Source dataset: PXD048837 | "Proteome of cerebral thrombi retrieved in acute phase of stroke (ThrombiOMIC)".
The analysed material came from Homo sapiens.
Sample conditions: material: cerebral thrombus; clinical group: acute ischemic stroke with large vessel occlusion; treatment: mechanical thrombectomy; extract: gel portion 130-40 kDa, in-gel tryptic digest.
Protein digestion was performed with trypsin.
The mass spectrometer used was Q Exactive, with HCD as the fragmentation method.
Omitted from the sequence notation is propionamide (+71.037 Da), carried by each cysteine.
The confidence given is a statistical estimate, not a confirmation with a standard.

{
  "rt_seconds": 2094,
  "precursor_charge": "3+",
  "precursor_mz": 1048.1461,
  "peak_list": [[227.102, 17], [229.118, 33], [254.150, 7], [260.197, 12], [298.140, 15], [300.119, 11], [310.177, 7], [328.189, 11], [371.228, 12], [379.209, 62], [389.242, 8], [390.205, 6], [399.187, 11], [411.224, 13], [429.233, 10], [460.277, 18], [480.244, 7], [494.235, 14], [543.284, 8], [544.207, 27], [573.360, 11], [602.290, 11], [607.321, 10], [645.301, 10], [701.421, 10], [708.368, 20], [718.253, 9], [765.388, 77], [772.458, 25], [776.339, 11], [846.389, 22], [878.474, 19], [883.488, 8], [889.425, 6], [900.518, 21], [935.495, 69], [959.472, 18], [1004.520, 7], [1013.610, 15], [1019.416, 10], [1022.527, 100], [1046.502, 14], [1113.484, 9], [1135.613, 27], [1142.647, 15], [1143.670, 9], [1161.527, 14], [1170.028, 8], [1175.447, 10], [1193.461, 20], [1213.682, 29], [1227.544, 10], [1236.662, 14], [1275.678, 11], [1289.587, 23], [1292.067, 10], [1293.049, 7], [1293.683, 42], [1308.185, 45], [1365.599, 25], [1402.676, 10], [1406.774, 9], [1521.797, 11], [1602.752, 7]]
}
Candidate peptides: {"EVVTSEDGSDCPEAMDLGTLSGIGTLDGFR": 0.99}
Modified residues: only the fixed ones | Formula: C130H208N34O52S2 | Share of listed intensity explained: 58% | Source protein: Fibrinogen alpha chain (FGA, P02671) | Neutral mass: 3141.416 Da
Fragment ions:
m/z 227.102: PE internal
m/z 229.118: b2
m/z 298.140: PEA internal
m/z 310.177: b3-H2O
m/z 328.189: b3
m/z 371.228: LSGI internal
m/z 379.209: y3
m/z 411.224: b4-H2O
m/z 429.233: b4
m/z 494.235: y4
m/z 544.207: PEAMD internal
m/z 607.321: y5
m/z 708.368: y6
m/z 765.388: y7
m/z 878.474: y8
m/z 935.495: y9
m/z 1004.520: y10-H2O
m/z 1019.416: b10
m/z 1022.527: y10
m/z 1135.613: y11
m/z 1175.447: b11-H2O
m/z 1193.461: b11
m/z 1236.662: y12
m/z 1275.678: y13-H2O
m/z 1293.683: y13
m/z 1406.774: y14
m/z 1521.797: y15